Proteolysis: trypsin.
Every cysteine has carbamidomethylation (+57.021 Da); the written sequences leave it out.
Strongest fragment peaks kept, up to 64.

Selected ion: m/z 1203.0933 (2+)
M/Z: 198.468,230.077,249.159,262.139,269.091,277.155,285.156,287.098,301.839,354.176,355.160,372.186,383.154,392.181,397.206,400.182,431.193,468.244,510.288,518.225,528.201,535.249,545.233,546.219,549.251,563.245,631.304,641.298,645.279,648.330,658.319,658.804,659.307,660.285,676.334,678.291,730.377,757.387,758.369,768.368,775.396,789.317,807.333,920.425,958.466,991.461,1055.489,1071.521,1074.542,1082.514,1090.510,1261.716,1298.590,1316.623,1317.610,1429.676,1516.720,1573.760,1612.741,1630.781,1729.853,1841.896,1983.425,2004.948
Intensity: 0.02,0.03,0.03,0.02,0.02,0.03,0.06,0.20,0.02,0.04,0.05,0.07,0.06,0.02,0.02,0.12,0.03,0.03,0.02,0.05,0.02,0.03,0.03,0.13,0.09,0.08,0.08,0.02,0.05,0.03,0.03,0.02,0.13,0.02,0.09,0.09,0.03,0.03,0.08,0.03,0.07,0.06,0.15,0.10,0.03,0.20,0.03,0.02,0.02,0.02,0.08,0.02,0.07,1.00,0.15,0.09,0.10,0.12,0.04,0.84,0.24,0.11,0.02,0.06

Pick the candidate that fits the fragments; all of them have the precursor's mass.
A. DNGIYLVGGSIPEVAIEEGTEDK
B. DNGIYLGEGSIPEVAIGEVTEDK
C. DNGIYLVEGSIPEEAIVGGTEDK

Choice A, DNGIYLVGGSIPEVAIEEGTEDK. b and y ions matched in the spectrum: 19 for A, 7 for B and 11 for C.

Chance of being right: 0.98
Explained peaks: 230.077 = b2+, 249.159 = internal IY-CO, 262.139 = y2+, 269.091 = b3-H2O+, 277.155 = internal IY, 285.156 = internal NGI, 287.098 = b3+, 372.186 = a4+, 383.154 = b4-NH3+, 397.206 = internal PEVA, 400.182 = b4+, 510.288 = internal PEVAI, 535.249 = a5+, 545.233 = b5-H2O+, 546.219 = b5-NH3+, 549.251 = y5+, 563.245 = b5+, 648.330 = a6+, 658.319 = b6-H2O+, 658.804 = y12++, 659.307 = b6-NH3+, 660.285 = y6-H2O+, 676.334 = b6+, 678.291 = y6+, 757.387 = b7-H2O+, 758.369 = b7-NH3+, 775.396 = b7+, 789.317 = y7-H2O+, 807.333 = y7+, 920.425 = y8+, 958.466 = b10-H2O+, 991.461 = y9+, 1090.510 = y10+, 1298.590 = y12-H2O+, 1316.623 = y12+, 1516.720 = y14+, 1573.760 = y15+, 1612.741 = y16-H2O+, 1630.781 = y16+, 1729.853 = y17+